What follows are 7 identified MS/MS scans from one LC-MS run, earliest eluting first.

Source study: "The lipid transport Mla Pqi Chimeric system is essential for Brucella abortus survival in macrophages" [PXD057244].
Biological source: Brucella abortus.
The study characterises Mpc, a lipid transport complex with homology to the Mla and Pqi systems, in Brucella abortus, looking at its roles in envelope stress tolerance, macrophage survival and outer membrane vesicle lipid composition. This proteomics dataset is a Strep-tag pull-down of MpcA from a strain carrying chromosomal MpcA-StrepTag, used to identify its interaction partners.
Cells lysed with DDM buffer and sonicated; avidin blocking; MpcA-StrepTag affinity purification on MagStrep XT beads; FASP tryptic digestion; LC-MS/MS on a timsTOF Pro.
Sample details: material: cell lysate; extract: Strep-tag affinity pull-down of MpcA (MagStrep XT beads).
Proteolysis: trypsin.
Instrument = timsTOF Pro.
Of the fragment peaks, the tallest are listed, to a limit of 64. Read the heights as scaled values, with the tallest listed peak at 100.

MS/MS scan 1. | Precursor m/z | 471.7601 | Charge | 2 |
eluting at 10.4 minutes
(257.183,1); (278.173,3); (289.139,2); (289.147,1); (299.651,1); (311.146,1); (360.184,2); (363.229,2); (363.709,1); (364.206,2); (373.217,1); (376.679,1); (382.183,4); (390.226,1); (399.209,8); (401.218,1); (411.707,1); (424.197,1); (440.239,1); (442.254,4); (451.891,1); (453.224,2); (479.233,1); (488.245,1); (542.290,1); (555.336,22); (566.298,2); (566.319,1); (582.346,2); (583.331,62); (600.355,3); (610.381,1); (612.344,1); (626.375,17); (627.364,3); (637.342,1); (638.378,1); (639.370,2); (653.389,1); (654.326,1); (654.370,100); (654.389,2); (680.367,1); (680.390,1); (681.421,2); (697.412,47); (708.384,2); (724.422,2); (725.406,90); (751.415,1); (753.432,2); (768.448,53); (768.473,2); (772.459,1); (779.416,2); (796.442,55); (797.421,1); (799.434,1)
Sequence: RGNAAIAAAQ (99%)
Modified residues: none | Source protein: sn-glycerol-3-phosphate-binding periplasmic protein UgpB (ugpB, Q578E6) | Location: 424-433 | Stretches of unproven order: R1-A4, A5-I6
Ion assignments:
(257.183,1) (n/a); (278.173,3) (n/a); (289.139,2) (n/a); (289.147,1) (y3); (299.651,1) (n/a); (311.146,1) (b3-17); (360.184,2) (y4); (363.229,2) (n/a); (363.709,1) (n/a); (364.206,2) (n/a); (373.217,1) (n/a); (376.679,1) (n/a); (382.183,4) (b4-17); (390.226,1) (n/a); (399.209,8) (b4); (401.218,1) (n/a); (411.707,1) (n/a); (424.197,1) (n/a); (440.239,1) (n/a); (442.254,4) (n/a); (451.891,1) (n/a); (453.224,2) (b5-17); (479.233,1) (n/a); (488.245,1) (n/a); (542.290,1) (n/a); (555.336,22) (a6); (566.298,2) (b6-17); (566.319,1) (n/a); (582.346,2) (n/a); (583.331,62) (b6); (600.355,3) (n/a); (610.381,1) (n/a); (612.344,1) (n/a); (626.375,17) (a7); (627.364,3) (n/a); (637.342,1) (b7-17); (638.378,1) (n/a); (639.370,2) (n/a); (653.389,1) (n/a); (654.326,1) (n/a); (654.370,100) (b7); (654.389,2) (n/a); (680.367,1) (n/a); (680.390,1) (n/a); (681.421,2) (n/a); (697.412,47) (a8); (708.384,2) (b8-17); (724.422,2) (n/a); (725.406,90) (b8); (751.415,1) (n/a); (753.432,2) (n/a); (768.448,53) (a9); (768.473,2) (n/a); (772.459,1) (n/a); (779.416,2) (b9-17); (796.442,55) (b9); (797.421,1) (n/a); (799.434,1) (n/a)

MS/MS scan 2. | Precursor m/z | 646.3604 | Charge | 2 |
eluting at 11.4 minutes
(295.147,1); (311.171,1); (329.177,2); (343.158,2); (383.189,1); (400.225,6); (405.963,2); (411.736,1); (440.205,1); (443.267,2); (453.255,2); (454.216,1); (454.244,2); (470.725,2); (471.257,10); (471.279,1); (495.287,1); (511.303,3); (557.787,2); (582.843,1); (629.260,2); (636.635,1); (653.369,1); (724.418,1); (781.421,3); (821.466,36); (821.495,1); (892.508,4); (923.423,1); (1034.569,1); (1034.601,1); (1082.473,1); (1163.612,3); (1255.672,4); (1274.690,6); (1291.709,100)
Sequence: KEAAAPAAAPAPAR (99%)
Modified residues: none | Source protein: Acetyltransferase component of pyruvate dehydrogenase complex (aceF, Q57D12) | Location: 111-124 | Stretches of unproven order: P10-R14
Ion assignments:
(295.147,1) (n/a); (311.171,1) (b3-18); (329.177,2) (b3); (343.158,2) (n/a); (383.189,1) (b4-17); (400.225,6) (b4); (405.963,2) (n/a); (411.736,1) (n/a); (440.205,1) (n/a); (443.267,2) (n/a); (453.255,2) (b5-18); (454.216,1) (n/a); (454.244,2) (n/a); (470.725,2) (n/a); (471.257,10) (b5); (471.279,1) (n/a); (495.287,1) (n/a); (511.303,3) (y5); (557.787,2) (n/a); (582.843,1) (n/a); (629.260,2) (n/a); (636.635,1) (n/a); (653.369,1) (y7); (724.418,1) (y8); (781.421,3) (b9); (821.466,36) (y9); (821.495,1) (n/a); (892.508,4) (y10); (923.423,1) (n/a); (1034.569,1) (y12); (1034.601,1) (n/a); (1082.473,1) (n/a); (1163.612,3) (y13); (1255.672,4) (n/a); (1274.690,6) (n/a); (1291.709,100) (prec)

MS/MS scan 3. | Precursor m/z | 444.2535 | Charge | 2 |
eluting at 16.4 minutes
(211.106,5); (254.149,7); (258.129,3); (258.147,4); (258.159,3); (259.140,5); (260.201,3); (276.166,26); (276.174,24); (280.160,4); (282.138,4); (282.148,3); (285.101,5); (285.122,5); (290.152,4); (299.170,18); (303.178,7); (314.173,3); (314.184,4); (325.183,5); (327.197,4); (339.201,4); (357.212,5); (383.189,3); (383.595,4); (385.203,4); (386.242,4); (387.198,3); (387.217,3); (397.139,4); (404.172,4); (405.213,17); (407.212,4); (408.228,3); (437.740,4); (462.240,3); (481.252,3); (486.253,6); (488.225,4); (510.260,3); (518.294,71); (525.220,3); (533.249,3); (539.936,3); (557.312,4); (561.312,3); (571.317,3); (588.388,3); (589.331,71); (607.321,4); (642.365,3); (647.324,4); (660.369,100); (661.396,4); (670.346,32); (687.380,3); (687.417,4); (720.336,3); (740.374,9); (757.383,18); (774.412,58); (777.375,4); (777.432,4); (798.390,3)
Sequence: LNAALETR (99%)
Modified residues: none | Source protein: Kinesin (BruAb1_1029, Q57DA5) | Location: 503-510 | Stretches of unproven order: T7-R8
Ion assignments:
(211.106,5) (b2-17); (254.149,7) (n/a); (258.129,3) (n/a); (258.147,4) (n/a); (258.159,3) (y2-18); (259.140,5) (y2-17); (260.201,3) (n/a); (276.166,26) (y2); (276.174,24) (n/a); (280.160,4) (n/a); (282.138,4) (n/a); (282.148,3) (b3-17); (285.101,5) (n/a); (285.122,5) (n/a); (290.152,4) (n/a); (299.170,18) (b3); (303.178,7) (n/a); (314.173,3) (int(ALE)); (314.184,4) (n/a); (325.183,5) (n/a); (327.197,4) (n/a); (339.201,4) (n/a); (357.212,5) (n/a); (383.189,3) (n/a); (383.595,4) (n/a); (385.203,4) (n/a); (386.242,4) (n/a); (387.198,3) (y3-18); (387.217,3) (n/a); (397.139,4) (n/a); (404.172,4) (n/a); (405.213,17) (y3); (407.212,4) (n/a); (408.228,3) (n/a); (437.740,4) (n/a); (462.240,3) (n/a); (481.252,3) (n/a); (486.253,6) (n/a); (488.225,4) (n/a); (510.260,3) (n/a); (518.294,71) (y4); (525.220,3) (n/a); (533.249,3) (n/a); (539.936,3) (n/a); (557.312,4) (n/a); (561.312,3) (n/a); (571.317,3) (y5-18); (588.388,3) (n/a); (589.331,71) (y5); (607.321,4) (n/a); (642.365,3) (n/a); (647.324,4) (n/a); (660.369,100) (y6); (661.396,4) (n/a); (670.346,32) (n/a); (687.380,3) (n/a); (687.417,4) (n/a); (720.336,3) (n/a); (740.374,9) (n/a); (757.383,18) (y7-17); (774.412,58) (y7); (777.375,4) (n/a); (777.432,4) (n/a); (798.390,3) (n/a)

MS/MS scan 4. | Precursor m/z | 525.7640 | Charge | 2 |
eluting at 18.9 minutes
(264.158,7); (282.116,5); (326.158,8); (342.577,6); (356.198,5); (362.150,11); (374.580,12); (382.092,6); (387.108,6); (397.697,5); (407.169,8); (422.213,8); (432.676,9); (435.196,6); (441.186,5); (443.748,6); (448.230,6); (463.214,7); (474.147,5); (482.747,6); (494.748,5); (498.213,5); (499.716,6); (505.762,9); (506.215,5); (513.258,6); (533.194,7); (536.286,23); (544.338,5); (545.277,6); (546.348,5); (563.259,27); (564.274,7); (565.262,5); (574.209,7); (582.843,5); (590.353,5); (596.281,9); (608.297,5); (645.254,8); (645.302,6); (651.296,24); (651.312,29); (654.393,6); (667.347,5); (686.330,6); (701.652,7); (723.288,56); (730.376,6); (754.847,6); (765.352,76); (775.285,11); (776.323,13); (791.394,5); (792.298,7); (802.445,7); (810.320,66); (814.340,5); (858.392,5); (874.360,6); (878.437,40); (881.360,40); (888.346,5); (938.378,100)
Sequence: ATINDFGGGAK (90%)
Modified residues: none | Source protein: Hypothetical ABC transporter, periplasmic binding protein (BruAb2_0896, Q577A1) | Location: 71-81 | Stretches of unproven order: A1-T2, F6-K11
Ion assignments:
(264.158,7) (n/a); (282.116,5) (n/a); (326.158,8) (y7^2+); (342.577,6) (n/a); (356.198,5) (n/a); (362.150,11) (n/a); (374.580,12) (n/a); (382.092,6) (n/a); (387.108,6) (n/a); (397.697,5) (n/a); (407.169,8) (n/a); (422.213,8) (n/a); (432.676,9) (n/a); (435.196,6) (n/a); (441.186,5) (n/a); (443.748,6) (n/a); (448.230,6) (n/a); (463.214,7) (n/a); (474.147,5) (n/a); (482.747,6) (n/a); (494.748,5) (n/a); (498.213,5) (b5-17); (499.716,6) (n/a); (505.762,9) (n/a); (506.215,5) (n/a); (513.258,6) (n/a); (533.194,7) (n/a); (536.286,23) (y6); (544.338,5) (n/a); (545.277,6) (n/a); (546.348,5) (n/a); (563.259,27) (n/a); (564.274,7) (n/a); (565.262,5) (n/a); (574.209,7) (n/a); (582.843,5) (n/a); (590.353,5) (n/a); (596.281,9) (n/a); (608.297,5) (n/a); (645.254,8) (n/a); (645.302,6) (n/a); (651.296,24) (n/a); (651.312,29) (y7); (654.393,6) (n/a); (667.347,5) (n/a); (686.330,6) (n/a); (701.652,7) (n/a); (723.288,56) (n/a); (730.376,6) (n/a); (754.847,6) (n/a); (765.352,76) (y8); (775.285,11) (n/a); (776.323,13) (n/a); (791.394,5) (n/a); (792.298,7) (n/a); (802.445,7) (n/a); (810.320,66) (n/a); (814.340,5) (n/a); (858.392,5) (n/a); (874.360,6) (n/a); (878.437,40) (y9); (881.360,40) (n/a); (888.346,5) (n/a); (938.378,100) (n/a)
Probable co-eluting peptide: LGASC[Carbamidomethyl]DWSR, charge 2, m/z 526.23; its peaks: y3 448.230, y4 563.259, y5 723.288, y6 810.320, y7 881.360, y8 938.378

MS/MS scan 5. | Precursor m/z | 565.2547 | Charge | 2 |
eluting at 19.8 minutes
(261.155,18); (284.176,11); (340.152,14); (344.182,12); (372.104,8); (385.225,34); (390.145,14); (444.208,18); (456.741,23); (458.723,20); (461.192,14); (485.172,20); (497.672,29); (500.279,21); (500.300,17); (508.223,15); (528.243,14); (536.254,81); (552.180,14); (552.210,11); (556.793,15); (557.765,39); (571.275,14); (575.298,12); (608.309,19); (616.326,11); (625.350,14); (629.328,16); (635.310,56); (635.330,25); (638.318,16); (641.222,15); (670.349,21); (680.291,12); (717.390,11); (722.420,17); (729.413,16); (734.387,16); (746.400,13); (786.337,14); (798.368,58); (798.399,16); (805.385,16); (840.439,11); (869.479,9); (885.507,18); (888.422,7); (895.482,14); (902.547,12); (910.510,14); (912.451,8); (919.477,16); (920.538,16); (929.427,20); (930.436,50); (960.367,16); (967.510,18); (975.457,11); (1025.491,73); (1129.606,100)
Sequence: AEMYVGGSGMK (90%)
Modified residues: none | Source protein: Histidine--tRNA ligase (hisS, Q579Q8) | Location: 409-419 | Stretches of unproven order: A1-E2, G6-K11
Ion assignments:
(261.155,18) (n/a); (284.176,11) (n/a); (340.152,14) (n/a); (344.182,12) (n/a); (372.104,8) (n/a); (385.225,34) (n/a); (390.145,14) (n/a); (444.208,18) (n/a); (456.741,23) (n/a); (458.723,20) (n/a); (461.192,14) (n/a); (485.172,20) (n/a); (497.672,29) (n/a); (500.279,21) (n/a); (500.300,17) (n/a); (508.223,15) (n/a); (528.243,14) (n/a); (536.254,81) (y6); (552.180,14) (n/a); (552.210,11) (n/a); (556.793,15) (n/a); (557.765,39) (n/a); (571.275,14) (n/a); (575.298,12) (n/a); (608.309,19) (n/a); (616.326,11) (n/a); (625.350,14) (n/a); (629.328,16) (n/a); (635.310,56) (y7); (635.330,25) (n/a); (638.318,16) (n/a); (641.222,15) (n/a); (670.349,21) (n/a); (680.291,12) (n/a); (717.390,11) (n/a); (722.420,17) (n/a); (729.413,16) (n/a); (734.387,16) (n/a); (746.400,13) (n/a); (786.337,14) (n/a); (798.368,58) (y8); (798.399,16) (n/a); (805.385,16) (n/a); (840.439,11) (n/a); (869.479,9) (n/a); (885.507,18) (n/a); (888.422,7) (n/a); (895.482,14) (n/a); (902.547,12) (n/a); (910.510,14) (n/a); (912.451,8) (n/a); (919.477,16) (n/a); (920.538,16) (n/a); (929.427,20) (y9); (930.436,50) (n/a); (960.367,16) (n/a); (967.510,18) (n/a); (975.457,11) (n/a); (1025.491,73) (n/a); (1129.606,100) (n/a)

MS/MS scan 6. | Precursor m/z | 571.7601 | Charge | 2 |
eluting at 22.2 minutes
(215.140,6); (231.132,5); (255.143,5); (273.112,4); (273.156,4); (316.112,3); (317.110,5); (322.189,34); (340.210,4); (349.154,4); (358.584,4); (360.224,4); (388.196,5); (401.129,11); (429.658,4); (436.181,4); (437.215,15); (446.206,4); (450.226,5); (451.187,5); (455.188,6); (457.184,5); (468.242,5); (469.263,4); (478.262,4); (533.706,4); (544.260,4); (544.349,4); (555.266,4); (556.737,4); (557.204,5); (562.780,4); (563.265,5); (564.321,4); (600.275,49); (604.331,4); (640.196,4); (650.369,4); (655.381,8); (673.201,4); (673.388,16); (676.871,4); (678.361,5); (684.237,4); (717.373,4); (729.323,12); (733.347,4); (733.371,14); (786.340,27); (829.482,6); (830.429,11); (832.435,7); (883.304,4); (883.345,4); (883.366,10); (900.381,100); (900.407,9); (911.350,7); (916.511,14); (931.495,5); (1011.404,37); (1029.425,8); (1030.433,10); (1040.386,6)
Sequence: LENGEYDFR (99%)
Modified residues: none | Source protein: LPS-assembly protein LptD (lptD, Q57E55) | Location: 278-286 | Stretches of unproven order: F8-R9
Ion assignments:
(215.140,6) (a2); (231.132,5) (n/a); (255.143,5) (n/a); (273.112,4) (n/a); (273.156,4) (n/a); (316.112,3) (n/a); (317.110,5) (n/a); (322.189,34) (y2); (340.210,4) (n/a); (349.154,4) (n/a); (358.584,4) (n/a); (360.224,4) (n/a); (388.196,5) (n/a); (401.129,11) (n/a); (429.658,4) (n/a); (436.181,4) (n/a); (437.215,15) (y3); (446.206,4) (n/a); (450.226,5) (n/a); (451.187,5) (n/a); (455.188,6) (n/a); (457.184,5) (n/a); (468.242,5) (n/a); (469.263,4) (n/a); (478.262,4) (n/a); (533.706,4) (n/a); (544.260,4) (n/a); (544.349,4) (n/a); (555.266,4) (n/a); (556.737,4) (n/a); (557.204,5) (n/a); (562.780,4) (n/a); (563.265,5) (n/a); (564.321,4) (n/a); (600.275,49) (y4); (604.331,4) (n/a); (640.196,4) (n/a); (650.369,4) (n/a); (655.381,8) (n/a); (673.201,4) (n/a); (673.388,16) (n/a); (676.871,4) (n/a); (678.361,5) (n/a); (684.237,4) (n/a); (717.373,4) (n/a); (729.323,12) (y5); (733.347,4) (n/a); (733.371,14) (n/a); (786.340,27) (y6); (829.482,6) (n/a); (830.429,11) (n/a); (832.435,7) (n/a); (883.304,4) (n/a); (883.345,4) (n/a); (883.366,10) (y7-17); (900.381,100) (y7); (900.407,9) (n/a); (911.350,7) (n/a); (916.511,14) (n/a); (931.495,5) (n/a); (1011.404,37) (y8-18); (1029.425,8) (y8); (1030.433,10) (y8 M+1); (1040.386,6) (n/a)

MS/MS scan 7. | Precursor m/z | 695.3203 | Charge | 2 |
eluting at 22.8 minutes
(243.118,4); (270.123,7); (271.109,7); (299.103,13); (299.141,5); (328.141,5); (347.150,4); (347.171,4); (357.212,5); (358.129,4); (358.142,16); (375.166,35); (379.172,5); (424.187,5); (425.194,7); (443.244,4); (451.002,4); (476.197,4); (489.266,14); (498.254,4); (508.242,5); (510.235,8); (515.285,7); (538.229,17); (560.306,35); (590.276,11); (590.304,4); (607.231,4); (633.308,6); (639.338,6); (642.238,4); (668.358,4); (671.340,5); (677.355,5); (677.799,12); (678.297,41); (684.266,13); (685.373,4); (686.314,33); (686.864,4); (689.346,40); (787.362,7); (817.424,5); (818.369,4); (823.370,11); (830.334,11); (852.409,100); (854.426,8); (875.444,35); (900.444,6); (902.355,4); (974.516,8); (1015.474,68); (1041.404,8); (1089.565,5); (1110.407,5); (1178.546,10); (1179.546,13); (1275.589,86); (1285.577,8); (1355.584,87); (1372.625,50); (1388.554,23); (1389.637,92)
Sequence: NPYYYEADQVK (99%)
Modified residues: none | Source protein: Oligopeptide ABC transporter, periplasmic oligopeptide-binding protein (BruAb2_0684, Q577U3) | Location: 216-226 | Stretches of unproven order: D8-K11
Ion assignments:
(243.118,4) (n/a); (270.123,7) (n/a); (271.109,7) (n/a); (299.103,13) (n/a); (299.141,5) (n/a); (328.141,5) (n/a); (347.150,4) (n/a); (347.171,4) (a3); (357.212,5) (y3-17); (358.129,4) (n/a); (358.142,16) (b3-17); (375.166,35) (b3); (379.172,5) (n/a); (424.187,5) (int(PYY)); (425.194,7) (n/a); (443.244,4) (n/a); (451.002,4) (n/a); (476.197,4) (n/a); (489.266,14) (y4); (498.254,4) (n/a); (508.242,5) (y8^2+); (510.235,8) (a4); (515.285,7) (n/a); (538.229,17) (b4); (560.306,35) (y5); (590.276,11) (n/a); (590.304,4) (n/a); (607.231,4) (n/a); (633.308,6) (n/a); (639.338,6) (n/a); (642.238,4) (n/a); (668.358,4) (n/a); (671.340,5) (y6-18); (677.355,5) (n/a); (677.799,12) (n/a); (678.297,41) (n/a); (684.266,13) (b5-17); (685.373,4) (n/a); (686.314,33) (prec-18^2+); (686.864,4) (n/a); (689.346,40) (y6); (787.362,7) (n/a); (817.424,5) (n/a); (818.369,4) (n/a); (823.370,11) (n/a); (830.334,11) (b6); (852.409,100) (y7); (854.426,8) (n/a); (875.444,35) (n/a); (900.444,6) (n/a); (902.355,4) (n/a); (974.516,8) (n/a); (1015.474,68) (y8); (1041.404,8) (n/a); (1089.565,5) (n/a); (1110.407,5) (n/a); (1178.546,10) (y9); (1179.546,13) (y9 M+1); (1275.589,86) (y10); (1285.577,8) (n/a); (1355.584,87) (n/a); (1372.625,50) (n/a); (1388.554,23) (n/a); (1389.637,92) (prec)